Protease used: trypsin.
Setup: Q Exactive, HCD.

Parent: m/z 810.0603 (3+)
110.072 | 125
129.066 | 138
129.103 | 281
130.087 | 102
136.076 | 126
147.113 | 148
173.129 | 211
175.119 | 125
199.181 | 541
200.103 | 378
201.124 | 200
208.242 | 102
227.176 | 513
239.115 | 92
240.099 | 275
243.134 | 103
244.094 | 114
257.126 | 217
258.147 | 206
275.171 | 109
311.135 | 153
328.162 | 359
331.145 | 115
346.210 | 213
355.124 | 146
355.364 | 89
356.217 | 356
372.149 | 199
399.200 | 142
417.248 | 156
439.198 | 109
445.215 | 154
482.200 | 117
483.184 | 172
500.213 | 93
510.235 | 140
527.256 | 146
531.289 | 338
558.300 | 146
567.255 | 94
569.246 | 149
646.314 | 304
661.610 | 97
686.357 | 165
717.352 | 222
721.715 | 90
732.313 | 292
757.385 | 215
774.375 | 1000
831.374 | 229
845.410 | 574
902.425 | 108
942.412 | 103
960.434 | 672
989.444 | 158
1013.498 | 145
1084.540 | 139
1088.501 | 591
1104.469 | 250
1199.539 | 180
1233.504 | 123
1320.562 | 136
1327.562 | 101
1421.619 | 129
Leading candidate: LLEMAQAQQAQQGADAGADNAAQK
Probability: 0.99
Alternative assignments: n/a
Modified residues: none
Elemental formula: C98H162N32O38S
Calculated monoisotopic mass: 2427.1448 Da
Precursor error: +5.9 ppm
Matched intensity: 69%
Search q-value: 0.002
Order not fixed by the main ion series: M4-A5, G13-A14
Peak annotations: 774.38 y8; 960.43 y10; 1088.50 y12; 845.41 y9; 199.18 a2; 227.18 b2; 200.10 internal AQ; 328.16 internal QAQ; 356.22 b3; 531.29 y5; 646.31 y6; 129.10 y1-H2O; 717.35 y7; 257.13 internal QQ; 757.39 b7; 346.21 y3; 258.15 y2-NH3; 372.15 internal QGAD; 1199.54 y13-NH3; 686.36 b6; 417.25 y4; 445.22 internal LEMA; 147.11 y1; 558.30 b5; 1013.50 b9; 399.20 internal AQAQ; 1084.54 b10; 129.07 internal GA; 331.15 internal MAQ; 244.09 internal GAD; 275.17 y2; 942.41 y10-H2O; 243.13 internal LE; 130.09 y1-NH3; 1327.56 y14-NH3